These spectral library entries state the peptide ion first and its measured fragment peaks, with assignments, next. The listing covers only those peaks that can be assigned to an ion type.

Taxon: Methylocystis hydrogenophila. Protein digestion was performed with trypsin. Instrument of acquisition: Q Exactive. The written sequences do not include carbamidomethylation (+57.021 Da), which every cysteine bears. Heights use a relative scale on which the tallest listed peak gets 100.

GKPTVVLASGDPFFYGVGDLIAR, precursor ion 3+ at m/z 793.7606
> 175.119=8% = y1
> 185.129=4% = internal LA
> 185.164=4% = internal VL-CO
> 186.123=7% = b2
> 213.160=5% = internal VL
> 217.134=14% = internal PF-CO
> 221.092=4% = internal YG
> 242.150=4% = b5^2
> 245.129=11% = internal PF
> 246.156=6% = y2
> 260.088=5% = internal SGD
> 280.166=5% = internal PTV-H2O
> 298.176=5% = internal PTV
> 331.125=6% = internal ASGD
> 359.240=5% = y3
> 368.160=4% = internal FYG
> 392.197=6% = internal PFF
> 397.246=7% = internal PTVV
> 472.324=17% = y4
> 483.292=5% = b5
> 510.330=5% = internal PTVVL
> 581.367=4% = internal PTVVLA
> 582.361=8% = b6
> 587.352=8% = y5
> 644.372=64% = y6
> 677.859=5% = y12^2
> 743.442=20% = y7
> 766.481=4% = b8
> 800.462=100% = y8
> 963.526=73% = y9
> 1025.563=19% = b11
> 1093.562=4% = y10-NH3
> 1110.594=33% = y10
> 1257.661=6% = y11
> 1269.683=13% = b13
> 1354.715=6% = y12
> 1416.755=7% = b14
How sure: 0.99

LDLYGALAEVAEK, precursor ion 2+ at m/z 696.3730
> 129.102=28% = y1-H2O
> 130.086=12% = y1-NH3
> 136.076=45% = imm Y
> 147.113=28% = y1
> 201.124=26% = a2
> 229.118=62% = b2
> 342.202=39% = b3
> 347.192=15% = y3
> 446.264=17% = y4
> 575.305=14% = y5
> 646.341=27% = y6
> 759.426=26% = y7
> 830.453=18% = y8
> 887.483=100% = y9
> 1050.551=54% = y10
> 1163.625=13% = y11
How sure: 0.99

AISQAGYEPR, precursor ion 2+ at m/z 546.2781
> 84.045=4% = imm E-H2O
> 86.097=100% = imm L/I
> 101.072=7% = imm Q
> 129.066=3% = internal AG
> 136.076=14% = imm Y
> 157.134=98% = a2
> 173.128=5% = internal IS-CO
> 175.119=9% = y1
> 185.128=43% = b2
> 198.087=3% = internal SQ-H2O
> 201.124=5% = internal IS
> 216.098=35% = internal SQ
> 244.165=87% = a3
> 254.150=3% = b3-H2O
> 255.145=9% = y2-NH3
> 272.172=46% = y2
> 287.134=10% = internal SQA
> 382.209=3% = b4-H2O
> 400.219=3% = b4
> 401.215=7% = y3
> 401.695=11% = y7-H2O^2
> 445.703=6% = y8-NH3^2
> 454.222=3% = y8^2
> 471.253=3% = b5
> 564.278=7% = y4
> 621.299=57% = y5
> 692.336=70% = y6
> 889.410=3% = y8-H2O
> 890.394=5% = y8-NH3
> 907.426=72% = y8
How sure: 0.99

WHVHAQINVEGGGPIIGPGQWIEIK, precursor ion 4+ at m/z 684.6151
> 211.144=4% = internal PI
> 212.103=5% = internal GGP
> 215.139=6% = internal IE-CO
> 243.135=4% = internal IE
> 260.197=14% = y2
> 283.140=17% = internal PGQ
> 286.138=4% = internal VEG
> 371.229=7% = y3-H2O
> 389.239=6% = y3
> 428.217=7% = b7-NH3^2
> 477.256=4% = y8-NH3^2
> 485.771=32% = y8^2
> 493.752=21% = b8^2
> 502.319=8% = y4
> 514.279=18% = y9^2
> 543.285=26% = b9^2
> 560.275=6% = b4
> 599.294=4% = b10-NH3^2
> 607.808=19% = b10^2
> 636.329=5% = b11^2
> 664.828=14% = b12^2
> 688.405=20% = y5
> 693.338=100% = b13^2
> 733.352=7% = b14-NH3^2
> 741.864=15% = b14^2
> 742.364=22% = b14^2 M+1
> 798.413=22% = b15^2
> 798.909=24% = b15^2 M+1
> 855.433=6% = b7-NH3
> 872.451=14% = b7
> 873.471=20% = y7
> 970.539=63% = y8
> 986.501=15% = b8
> 1027.562=73% = y9
> 1085.556=14% = b9
> 1140.639=19% = y10
> 1385.661=26% = b13
How sure: 0.99

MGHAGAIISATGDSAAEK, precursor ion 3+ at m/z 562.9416
> 129.102=6% = y1-H2O
> 130.086=4% = y1-NH3
> 131.082=10% = internal SA-CO
> 147.113=7% = y1
> 159.076=9% = internal SA
> 173.092=4% = internal AT
> 183.113=5% = internal IS-H2O
> 201.087=2% = internal AE
> 201.123=3% = internal IS
> 242.113=3% = internal SAT-H2O
> 258.145=6% = y2-H2O
> 260.124=3% = internal SAT
> 274.103=4% = internal TGD
> 276.156=8% = y2
> 326.129=8% = b3
> 345.140=2% = internal ATGD
> 347.193=12% = y3
> 376.198=2% = b8^2
> 380.676=4% = y8-H2O^2
> 389.683=7% = y8^2
> 397.166=7% = b4
> 410.711=11% = b9-H2O^2
> 416.196=6% = y9-H2O^2
> 418.229=6% = y4
> 419.715=6% = b9^2
> 454.187=4% = b5
> 459.711=12% = y10-H2O^2
> 497.228=7% = a6
> 505.262=20% = y5
> 525.224=46% = b6
> 610.313=18% = a7
> 620.287=18% = y6
> 638.308=100% = b7
> 659.301=3% = y7-H2O
> 677.310=60% = y7
> 723.393=4% = a8
> 751.391=19% = b8
> 760.345=5% = y8-H2O
> 778.358=61% = y8
> 820.413=16% = b9-H2O
> 831.383=7% = y9-H2O
> 838.424=8% = b9
> 849.395=19% = y9
> 891.450=4% = b10-H2O
> 909.461=4% = b10
> 918.416=20% = y10-H2O
> 936.427=36% = y10
How sure: 0.99

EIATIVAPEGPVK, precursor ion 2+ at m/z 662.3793
> 102.055=4% = a1
> 129.102=8% = y1-H2O
> 145.097=7% = internal AT-CO
> 147.113=7% = y1
> 155.082=11% = internal GP
> 173.092=9% = internal AT
> 185.165=7% = internal IV-CO
> 187.071=3% = internal EG
> 197.129=18% = internal PV
> 213.160=5% = internal IV
> 215.139=85% = a2
> 225.123=10% = b2-H2O
> 243.134=37% = b2
> 268.165=18% = internal VAP
> 286.176=6% = a3
> 296.161=13% = b3-H2O
> 314.172=12% = b3
> 343.234=9% = y3
> 385.245=3% = internal ATIV
> 397.208=42% = b4-H2O
> 400.255=26% = y4
> 415.219=14% = b4
> 480.247=5% = internal PEGPV
> 510.293=16% = b5-H2O
> 528.304=3% = b5
> 529.301=3% = y5
> 532.312=4% = y11-H2O^2
> 608.341=3% = y6-H2O
> 609.359=5% = b6-H2O
> 626.351=72% = y6
> 679.379=3% = y7-H2O
> 697.387=62% = y7
> 796.456=100% = y8
> 909.541=34% = y9
> 1010.588=27% = y10
> 1063.618=3% = y11-H2O
> 1081.624=34% = y11
How sure: 0.99